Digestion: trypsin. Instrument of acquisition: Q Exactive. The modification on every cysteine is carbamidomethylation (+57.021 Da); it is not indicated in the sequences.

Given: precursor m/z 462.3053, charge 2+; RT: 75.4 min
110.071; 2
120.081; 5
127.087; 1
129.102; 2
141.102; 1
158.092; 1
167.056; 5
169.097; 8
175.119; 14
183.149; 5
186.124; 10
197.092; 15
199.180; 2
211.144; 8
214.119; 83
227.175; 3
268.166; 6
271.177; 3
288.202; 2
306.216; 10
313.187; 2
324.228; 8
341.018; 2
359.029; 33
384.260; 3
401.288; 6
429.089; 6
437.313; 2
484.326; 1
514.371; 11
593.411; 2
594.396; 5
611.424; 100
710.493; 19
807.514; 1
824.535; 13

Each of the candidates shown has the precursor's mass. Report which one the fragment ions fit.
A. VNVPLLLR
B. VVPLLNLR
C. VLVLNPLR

Select A (VNVPLLLR).

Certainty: near certain, 99%
Peak identities:
158.09	y1-NH3
175.12	y1
183.15	PL-CO internal
186.12	a2
197.09	b2-NH3
199.18	LL-CO internal
211.14	PL internal
214.12	b2
227.18	LL internal
271.18	y2-NH3
288.20	y2
306.22	y5^2+
313.19	b3
324.23	PLL internal
384.26	y3-NH3
401.29	y3
437.31	PLLL internal
514.37	y4
594.40	y5-NH3
611.42	y5
710.49	y6
807.51	y7-NH3
824.54	y7